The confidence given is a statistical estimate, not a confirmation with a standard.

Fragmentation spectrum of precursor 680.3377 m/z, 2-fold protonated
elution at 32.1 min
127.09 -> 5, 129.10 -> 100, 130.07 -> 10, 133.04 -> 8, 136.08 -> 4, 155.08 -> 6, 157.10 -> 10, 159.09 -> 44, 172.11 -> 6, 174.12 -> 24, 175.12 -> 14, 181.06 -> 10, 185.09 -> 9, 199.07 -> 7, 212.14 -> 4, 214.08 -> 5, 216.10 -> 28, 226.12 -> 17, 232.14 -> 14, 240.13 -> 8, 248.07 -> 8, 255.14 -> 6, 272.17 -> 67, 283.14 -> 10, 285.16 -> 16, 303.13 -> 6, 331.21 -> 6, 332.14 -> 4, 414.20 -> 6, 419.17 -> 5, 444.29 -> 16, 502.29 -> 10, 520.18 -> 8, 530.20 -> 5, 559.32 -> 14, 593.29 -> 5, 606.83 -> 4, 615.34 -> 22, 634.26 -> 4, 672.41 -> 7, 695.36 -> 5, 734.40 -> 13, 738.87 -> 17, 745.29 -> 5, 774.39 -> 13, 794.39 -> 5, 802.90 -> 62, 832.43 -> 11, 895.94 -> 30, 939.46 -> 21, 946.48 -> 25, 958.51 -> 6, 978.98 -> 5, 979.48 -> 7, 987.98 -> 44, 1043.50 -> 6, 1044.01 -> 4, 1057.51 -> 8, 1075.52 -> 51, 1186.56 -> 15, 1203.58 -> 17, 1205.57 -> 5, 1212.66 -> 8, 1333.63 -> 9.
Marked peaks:
| m/z | ion |
|---|---|
| 175.12 | y1 +R |
| 232.14 | y2 +G |
| 331.21 | y3 +V |
| 444.29 | y4 +L |
| 559.32 | y5 +D |
| 672.41 | y6 +I |
| 832.43 | y7 +C[+57.0215] |
| 946.48 | y8 +N |
| 1075.52 | y9 +E |
| 1203.58 | y10 +Q |
| 157.10 | b1 +[+57.0215]-V |
| 285.16 | b2 +Q |
| 414.20 | b3 +E |
| 1057.51 | y9-H2O |
| 1186.56 | y10-NH3 |
| 593.29 | y10-H2O++ |
| 129.10 | a1 |
| 133.04 | imm C(cam) |
Best match: [+57.0215]-VQENC[+57.0215]IDLVGR
Est. probability: 90%
Lower-ranked matches: -
PTMs: carbamidomethylation on the N-terminus and carbamidomethylation on C5 | Calculated mass: 1358.6612 Da | Cleavages seen: 10 of 10 | Precursor neutral mass: 1358.661 Da

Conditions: Organism of origin: Homo sapiens. Digest: trypsin. Peptides were fragmented with HCD and the spectra were recorded on Orbitrap Exploris 480.